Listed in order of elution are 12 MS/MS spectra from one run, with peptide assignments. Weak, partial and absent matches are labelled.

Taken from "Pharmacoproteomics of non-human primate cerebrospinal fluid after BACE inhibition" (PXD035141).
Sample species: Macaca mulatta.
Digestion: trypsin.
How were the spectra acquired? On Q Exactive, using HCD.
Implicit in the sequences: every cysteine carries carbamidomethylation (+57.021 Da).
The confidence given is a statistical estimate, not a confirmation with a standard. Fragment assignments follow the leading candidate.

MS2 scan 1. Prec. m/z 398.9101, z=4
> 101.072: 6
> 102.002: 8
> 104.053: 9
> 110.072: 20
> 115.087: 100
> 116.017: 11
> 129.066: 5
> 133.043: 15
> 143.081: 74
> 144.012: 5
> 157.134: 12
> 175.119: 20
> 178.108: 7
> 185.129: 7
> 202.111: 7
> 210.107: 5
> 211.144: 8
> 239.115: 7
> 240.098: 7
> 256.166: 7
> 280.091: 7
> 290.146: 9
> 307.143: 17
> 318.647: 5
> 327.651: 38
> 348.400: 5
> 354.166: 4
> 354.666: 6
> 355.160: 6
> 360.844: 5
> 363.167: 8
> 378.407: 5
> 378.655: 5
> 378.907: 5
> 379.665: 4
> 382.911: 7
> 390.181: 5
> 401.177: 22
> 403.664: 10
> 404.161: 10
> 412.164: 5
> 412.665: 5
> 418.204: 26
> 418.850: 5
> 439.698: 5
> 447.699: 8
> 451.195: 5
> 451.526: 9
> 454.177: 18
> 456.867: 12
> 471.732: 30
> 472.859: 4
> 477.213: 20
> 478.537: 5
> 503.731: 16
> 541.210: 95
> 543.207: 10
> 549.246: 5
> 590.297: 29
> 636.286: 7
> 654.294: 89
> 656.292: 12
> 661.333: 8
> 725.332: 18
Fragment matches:
ion	m/z
imm M	104.05
imm H	110.07
a1	133.04
y1	175.12
y3-CH4SO 2+	178.11
y3 2+	210.11
prec-CH4SO 4+	382.91
y8-CH4SO 2+	471.73
y8 2+	503.73
What it could be:
  CCEHGMRENPM[+15.9949]R [0.60]
  CCEHGM[+15.9949]RENPMR [0.30]

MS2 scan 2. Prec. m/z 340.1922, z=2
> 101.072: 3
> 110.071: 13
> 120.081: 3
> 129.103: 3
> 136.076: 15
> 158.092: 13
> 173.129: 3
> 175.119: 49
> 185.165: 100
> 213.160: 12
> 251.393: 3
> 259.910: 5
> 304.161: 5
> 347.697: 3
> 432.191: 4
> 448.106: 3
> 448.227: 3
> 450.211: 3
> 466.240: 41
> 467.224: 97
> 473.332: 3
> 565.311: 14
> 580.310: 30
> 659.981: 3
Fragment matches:
ion	m/z
imm F	120.08
y1-H2O	129.10
b3	304.16
y6	580.31
What it could be:
  VFGASAK [0.90]
Modifications: none
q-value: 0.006

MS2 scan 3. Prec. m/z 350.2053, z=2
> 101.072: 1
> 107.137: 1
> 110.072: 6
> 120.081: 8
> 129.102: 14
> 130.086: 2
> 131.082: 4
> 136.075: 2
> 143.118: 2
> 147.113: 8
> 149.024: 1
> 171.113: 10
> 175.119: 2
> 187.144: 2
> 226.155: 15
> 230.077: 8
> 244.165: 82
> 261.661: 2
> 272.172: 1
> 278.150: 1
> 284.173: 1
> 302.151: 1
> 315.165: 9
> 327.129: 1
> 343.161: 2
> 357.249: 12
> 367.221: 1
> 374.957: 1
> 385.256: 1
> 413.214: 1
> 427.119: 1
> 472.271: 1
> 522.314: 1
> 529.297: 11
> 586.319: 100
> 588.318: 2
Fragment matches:
ion	m/z
y1-H2O	129.10
y1-NH3	130.09
a2	143.12
y1	147.11
b2	171.11
y2-H2O	226.16
internal-GGD	230.08
y2	244.17
a4	315.17
b4	343.16
y3	357.25
y4	472.27
y5	529.30
y6	586.32
What it could be:
  IGGDLPK [0.99]
Modifications: none
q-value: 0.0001

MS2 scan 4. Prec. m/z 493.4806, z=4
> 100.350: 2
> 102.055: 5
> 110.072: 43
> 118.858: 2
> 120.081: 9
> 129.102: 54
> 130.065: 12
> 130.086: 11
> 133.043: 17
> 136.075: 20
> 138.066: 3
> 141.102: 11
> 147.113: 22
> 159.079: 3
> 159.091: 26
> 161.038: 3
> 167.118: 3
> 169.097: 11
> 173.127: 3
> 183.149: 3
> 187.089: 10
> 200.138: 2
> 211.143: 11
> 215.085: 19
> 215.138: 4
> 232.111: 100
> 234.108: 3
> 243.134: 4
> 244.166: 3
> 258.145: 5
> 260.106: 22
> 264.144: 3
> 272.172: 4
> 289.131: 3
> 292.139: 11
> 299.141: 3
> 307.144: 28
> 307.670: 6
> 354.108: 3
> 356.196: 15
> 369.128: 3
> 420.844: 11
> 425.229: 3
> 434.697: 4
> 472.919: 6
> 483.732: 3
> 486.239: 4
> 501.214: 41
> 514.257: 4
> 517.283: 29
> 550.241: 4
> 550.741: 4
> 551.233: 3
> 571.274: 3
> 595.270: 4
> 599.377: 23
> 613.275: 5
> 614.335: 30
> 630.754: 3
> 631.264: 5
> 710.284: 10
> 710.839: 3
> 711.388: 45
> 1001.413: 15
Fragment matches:
ion	m/z
imm H	110.07
y1-H2O	129.10
y1-NH3	130.09
a1	133.04
y1	147.11
imm W	159.09
internal-PI-CO	183.15
internal-PI	211.14
a2	232.11
b2	260.11
y2-H2O	289.13
internal-PGH	292.14
y2	307.14
y5 2+	307.67
y6 2+	356.20
b11 3+	420.84
y4	517.28
b5	551.23
y15 3+	571.27
y5	614.34
b11 2+	630.75
y12 2+	710.84
y6	711.39
What it could be:
  CVPGHPSHWSDPPPICK [0.90]
Modifications: only the fixed ones
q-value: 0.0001

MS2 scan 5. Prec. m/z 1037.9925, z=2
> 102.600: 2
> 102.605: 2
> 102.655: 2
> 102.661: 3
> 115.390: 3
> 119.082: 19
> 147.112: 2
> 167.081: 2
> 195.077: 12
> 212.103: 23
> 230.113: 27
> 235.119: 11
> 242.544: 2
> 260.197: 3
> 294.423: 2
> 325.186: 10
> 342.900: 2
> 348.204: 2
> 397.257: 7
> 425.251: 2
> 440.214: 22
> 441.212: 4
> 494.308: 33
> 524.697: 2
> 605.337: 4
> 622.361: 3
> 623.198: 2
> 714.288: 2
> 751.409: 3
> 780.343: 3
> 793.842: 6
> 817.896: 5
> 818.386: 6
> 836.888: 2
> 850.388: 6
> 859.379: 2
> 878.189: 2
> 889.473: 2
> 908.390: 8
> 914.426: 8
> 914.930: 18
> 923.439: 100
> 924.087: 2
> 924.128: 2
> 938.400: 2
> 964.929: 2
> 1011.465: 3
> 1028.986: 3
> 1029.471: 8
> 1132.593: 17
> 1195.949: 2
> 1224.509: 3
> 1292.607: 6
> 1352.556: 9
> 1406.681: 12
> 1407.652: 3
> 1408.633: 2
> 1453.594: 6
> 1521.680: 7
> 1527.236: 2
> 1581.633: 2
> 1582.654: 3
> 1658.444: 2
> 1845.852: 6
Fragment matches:
ion	m/z
y1	147.11
b2-H2O	212.10
b2	230.11
internal-PH	235.12
y2	260.20
internal-PNL	325.19
internal-PHL	348.20
y3	397.26
internal-PNLD	440.21
b4	441.21
y4	494.31
y5-NH3	605.34
y5	622.36
internal-PNLDNC	714.29
y6	751.41
y13 2+	817.90
b15 2+	908.39
y15-H2O 2+	914.43
y15-NH3 2+	914.93
y15 2+	923.44
b16 2+	964.93
prec-H2O 2+	1028.99
prec-NH3 2+	1029.47
y9	1132.59
y10	1292.61
y11	1406.68
b12	1453.59
y12	1521.68
y15	1845.85
What it could be:
  TQPNLDNCPFHEQPHLK [0.99]
Modifications: only the fixed ones
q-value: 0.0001

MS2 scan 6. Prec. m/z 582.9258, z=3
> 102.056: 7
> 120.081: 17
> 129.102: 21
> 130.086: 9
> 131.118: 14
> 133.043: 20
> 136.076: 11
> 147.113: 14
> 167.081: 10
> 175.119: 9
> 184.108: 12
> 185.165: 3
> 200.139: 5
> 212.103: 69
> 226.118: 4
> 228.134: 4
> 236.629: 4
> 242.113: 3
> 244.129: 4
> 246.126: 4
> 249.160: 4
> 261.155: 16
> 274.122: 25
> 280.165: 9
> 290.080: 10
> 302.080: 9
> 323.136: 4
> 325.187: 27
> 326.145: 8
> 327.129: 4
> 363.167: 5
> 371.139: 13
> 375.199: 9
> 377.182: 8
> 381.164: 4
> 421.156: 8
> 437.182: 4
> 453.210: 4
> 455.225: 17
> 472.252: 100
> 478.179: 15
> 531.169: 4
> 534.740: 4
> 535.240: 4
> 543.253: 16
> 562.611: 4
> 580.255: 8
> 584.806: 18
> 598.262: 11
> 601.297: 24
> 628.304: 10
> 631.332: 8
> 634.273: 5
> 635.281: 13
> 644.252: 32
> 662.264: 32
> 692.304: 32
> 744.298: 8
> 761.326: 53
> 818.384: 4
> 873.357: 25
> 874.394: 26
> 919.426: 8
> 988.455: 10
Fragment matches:
ion	m/z
imm E	102.06
y1-H2O	129.10
y1-NH3	130.09
imm C(cam)	133.04
y1	147.11
internal-PN-CO	184.11
internal-NL-CO	200.14
internal-PN	212.10
internal-NL	228.13
y4 2+	236.63
internal-GPS	242.11
y2-NH3	244.13
a2	246.13
y2	261.16
b2	274.12
internal-CE	290.08
internal-PNL	325.19
internal-PNN	326.15
y3	375.20
y6 2+	381.16
b3	421.16
y4-NH3	455.23
y4	472.25
b4	478.18
y9-NH3 2+	534.74
y9-NH3 2+ iso1	535.24
y9 2+	543.25
b6-CH4SO	598.26
y5	601.30
a6	634.27
b6-H2O	644.25
b6	662.26
y6-NH3	744.30
y6	761.33
b8	873.36
y8	988.46
What it could be:
  LCM[+15.9949]GPSPNLCEPNNK [0.99]
Modifications: oxidation on M3
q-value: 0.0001

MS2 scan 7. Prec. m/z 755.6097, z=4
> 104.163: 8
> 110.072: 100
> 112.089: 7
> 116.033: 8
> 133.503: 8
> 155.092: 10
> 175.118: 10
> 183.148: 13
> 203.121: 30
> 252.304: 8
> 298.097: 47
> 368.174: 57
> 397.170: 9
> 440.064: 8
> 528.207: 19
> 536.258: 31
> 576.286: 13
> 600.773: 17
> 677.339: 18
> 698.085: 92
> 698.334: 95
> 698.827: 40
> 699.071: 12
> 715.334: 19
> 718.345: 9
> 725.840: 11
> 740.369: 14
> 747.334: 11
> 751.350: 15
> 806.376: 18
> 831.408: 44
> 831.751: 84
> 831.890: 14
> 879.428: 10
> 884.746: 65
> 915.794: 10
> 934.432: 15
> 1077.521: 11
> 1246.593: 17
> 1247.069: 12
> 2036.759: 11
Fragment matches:
ion	m/z
imm H	110.07
y1	175.12
a2	203.12
internal-HC	298.10
b3	368.17
b4	528.21
y8 2+	536.26
y4	576.29
y9 2+	600.77
y5	677.34
y17 3+	718.35
prec-NH3 4+	751.35
y6	806.38
y20 3+	831.41
y21 3+	884.75
y7	934.43
y20 2+	1246.59
What it could be:
  MVHCPIETQVLREPEEHQETQCIR [0.90]
Modifications: only the fixed ones
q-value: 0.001

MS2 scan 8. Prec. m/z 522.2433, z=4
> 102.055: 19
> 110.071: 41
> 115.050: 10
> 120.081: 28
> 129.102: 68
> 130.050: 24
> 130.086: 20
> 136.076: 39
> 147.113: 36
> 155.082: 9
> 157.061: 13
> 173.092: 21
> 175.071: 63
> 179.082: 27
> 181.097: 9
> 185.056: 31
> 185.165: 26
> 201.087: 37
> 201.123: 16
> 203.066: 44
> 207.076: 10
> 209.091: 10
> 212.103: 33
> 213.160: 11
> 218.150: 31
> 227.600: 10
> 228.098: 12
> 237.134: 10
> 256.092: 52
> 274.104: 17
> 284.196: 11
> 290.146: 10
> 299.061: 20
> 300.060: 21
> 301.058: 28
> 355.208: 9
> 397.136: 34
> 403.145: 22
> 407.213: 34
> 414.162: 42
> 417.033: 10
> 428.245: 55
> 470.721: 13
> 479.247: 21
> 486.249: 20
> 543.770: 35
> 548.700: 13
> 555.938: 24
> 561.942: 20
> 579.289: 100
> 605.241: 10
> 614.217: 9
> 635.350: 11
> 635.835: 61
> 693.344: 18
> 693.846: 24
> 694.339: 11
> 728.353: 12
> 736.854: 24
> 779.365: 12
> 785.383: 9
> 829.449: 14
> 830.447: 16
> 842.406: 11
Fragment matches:
ion	m/z
imm E	102.06
imm H	110.07
y1-H2O	129.10
y1-NH3	130.09
y1	147.11
internal-AE-CO	173.09
a2	175.07
b2-H2O	185.06
internal-AE	201.09
y2-NH3	201.12
b2	203.07
internal-PN	212.10
y2	218.15
b3-H2O	256.09
b3	274.10
y3	355.21
b4	403.15
internal-PNSD	414.16
y8 2+	479.25
y4	486.25
y9 2+	543.77
y15 3+	561.94
y10 2+	579.29
y11 2+	635.84
y12 2+	693.34
y12 2+ iso1	693.85
y13-NH3 2+	728.35
y13 2+	736.85
y15 2+	842.41
What it could be:
  DSAEPNSDLAESIRDMHAK [0.99]
Modifications: none
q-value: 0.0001
Source protein: Superoxide dismutase [Cu-Zn] (SOD3, H9FYU6)

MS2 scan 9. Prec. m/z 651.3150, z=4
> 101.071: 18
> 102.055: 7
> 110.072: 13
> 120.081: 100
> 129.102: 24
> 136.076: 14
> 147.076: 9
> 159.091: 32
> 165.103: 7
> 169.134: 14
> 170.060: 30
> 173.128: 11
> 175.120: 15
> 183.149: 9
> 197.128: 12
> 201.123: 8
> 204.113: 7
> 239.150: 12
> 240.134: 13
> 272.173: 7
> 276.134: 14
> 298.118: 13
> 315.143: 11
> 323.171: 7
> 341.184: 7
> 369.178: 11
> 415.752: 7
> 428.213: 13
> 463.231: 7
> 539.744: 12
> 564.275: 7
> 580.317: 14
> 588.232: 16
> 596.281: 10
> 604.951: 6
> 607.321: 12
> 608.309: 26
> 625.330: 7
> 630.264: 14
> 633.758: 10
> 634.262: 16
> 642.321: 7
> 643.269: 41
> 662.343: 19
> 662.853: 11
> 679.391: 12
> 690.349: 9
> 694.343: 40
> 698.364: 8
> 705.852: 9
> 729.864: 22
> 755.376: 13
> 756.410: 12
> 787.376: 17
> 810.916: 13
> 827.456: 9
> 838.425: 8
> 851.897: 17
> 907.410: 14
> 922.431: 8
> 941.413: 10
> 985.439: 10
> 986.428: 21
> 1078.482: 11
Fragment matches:
ion	m/z
a1	101.07
imm E	102.06
imm H	110.07
b2-H2O 2+	120.08
internal-PV-CO	169.13
y1	175.12
internal-PV	197.13
b2-H2O	239.15
b2-NH3	240.13
internal-FQ	276.13
internal-KPD	341.18
internal-PDGV	369.18
y12 3+	463.23
y9 2+	539.74
y10 2+	596.28
b6-H2O	607.32
b6-NH3	608.31
b6	625.33
y12-CH4SO 2+	662.34
y12 2+	694.34
y13 2+	729.86
b7-NH3	755.38
y14 2+	787.38
y15 2+	851.90
y16-NH3 2+	907.41
y8	941.41
y9	1078.48
What it could be:
  QKPDGVFQEDAPVIHQEM[+15.9949]TGGFR [0.90]
Modifications: oxidation on M18
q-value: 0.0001

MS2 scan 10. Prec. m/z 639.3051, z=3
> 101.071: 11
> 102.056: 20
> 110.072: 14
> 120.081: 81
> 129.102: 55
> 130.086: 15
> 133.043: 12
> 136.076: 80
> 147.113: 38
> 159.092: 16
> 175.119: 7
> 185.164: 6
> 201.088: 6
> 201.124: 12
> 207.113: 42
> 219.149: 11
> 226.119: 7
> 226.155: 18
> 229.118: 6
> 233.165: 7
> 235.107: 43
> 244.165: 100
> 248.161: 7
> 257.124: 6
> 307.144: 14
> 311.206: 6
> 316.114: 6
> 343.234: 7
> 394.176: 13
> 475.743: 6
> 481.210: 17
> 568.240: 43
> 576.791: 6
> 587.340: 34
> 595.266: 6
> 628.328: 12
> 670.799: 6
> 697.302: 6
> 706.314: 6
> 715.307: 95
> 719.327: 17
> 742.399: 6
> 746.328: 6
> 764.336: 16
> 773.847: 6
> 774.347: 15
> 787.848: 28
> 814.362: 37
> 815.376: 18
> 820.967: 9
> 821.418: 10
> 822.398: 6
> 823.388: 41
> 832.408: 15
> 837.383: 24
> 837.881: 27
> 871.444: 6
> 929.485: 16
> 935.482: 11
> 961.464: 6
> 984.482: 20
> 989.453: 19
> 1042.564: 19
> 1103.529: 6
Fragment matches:
ion	m/z
imm Q	101.07
imm F	120.08
y1-H2O	129.10
y1-NH3	130.09
imm C(cam)	133.04
y1	147.11
internal-PAG	226.12
a2	233.17
y2	307.14
y3	394.18
y4	481.21
y5	568.24
y11 2+	576.79
y6-H2O	697.30
y6	715.31
b6-H2O	746.33
b6	764.34
a9	961.46
y9	984.48
b9	989.45
What it could be:
  LFQQSCPAGLVFSSSCK [0.99]
Modifications: only the fixed ones
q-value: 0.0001

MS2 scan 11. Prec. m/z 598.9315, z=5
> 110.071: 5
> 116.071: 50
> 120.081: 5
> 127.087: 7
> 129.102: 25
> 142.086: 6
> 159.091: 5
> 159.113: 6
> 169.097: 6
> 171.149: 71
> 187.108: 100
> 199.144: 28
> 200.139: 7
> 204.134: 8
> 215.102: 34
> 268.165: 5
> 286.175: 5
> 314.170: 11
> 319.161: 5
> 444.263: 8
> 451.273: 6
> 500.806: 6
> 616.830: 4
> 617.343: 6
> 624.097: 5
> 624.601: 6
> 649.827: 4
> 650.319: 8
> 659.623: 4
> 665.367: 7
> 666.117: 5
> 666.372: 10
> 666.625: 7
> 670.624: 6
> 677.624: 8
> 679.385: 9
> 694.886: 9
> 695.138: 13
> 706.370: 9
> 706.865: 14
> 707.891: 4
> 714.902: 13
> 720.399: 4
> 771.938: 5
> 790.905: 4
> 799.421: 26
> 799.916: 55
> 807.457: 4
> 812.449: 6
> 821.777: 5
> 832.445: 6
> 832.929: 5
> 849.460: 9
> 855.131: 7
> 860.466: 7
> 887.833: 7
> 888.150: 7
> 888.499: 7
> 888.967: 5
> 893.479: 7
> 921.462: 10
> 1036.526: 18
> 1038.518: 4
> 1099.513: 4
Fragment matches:
ion	m/z
imm H	110.07
y1	116.07
y2-H2O	169.10
y2	187.11
b2	215.10
a3	286.18
b3	314.17
b13-NH3 2+	720.40
y16 2+	888.97
y8-H2O	921.46
y9	1036.53
What it could be:
  DVVVGQRPLHLLEDAIAKPELRPCPAP [0.60]

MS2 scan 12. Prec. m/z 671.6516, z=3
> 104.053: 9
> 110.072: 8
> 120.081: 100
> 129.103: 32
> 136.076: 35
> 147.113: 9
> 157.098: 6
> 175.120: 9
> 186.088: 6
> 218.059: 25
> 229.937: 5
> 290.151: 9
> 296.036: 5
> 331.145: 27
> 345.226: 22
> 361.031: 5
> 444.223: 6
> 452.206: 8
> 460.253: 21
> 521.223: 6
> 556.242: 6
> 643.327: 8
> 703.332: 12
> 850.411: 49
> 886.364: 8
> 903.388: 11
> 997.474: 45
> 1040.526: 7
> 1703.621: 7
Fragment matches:
ion	m/z
imm F	120.08
y1	175.12
b2	218.06
b3	331.15
y3	345.23
b4	444.22
y4	460.25
y6	703.33
y7	850.41
b9-NH3	886.36
b9	903.39
y8	997.47
What it could be:
  CGILSSGNNLFFNEDGLR [0.90]
Modifications: only the fixed ones
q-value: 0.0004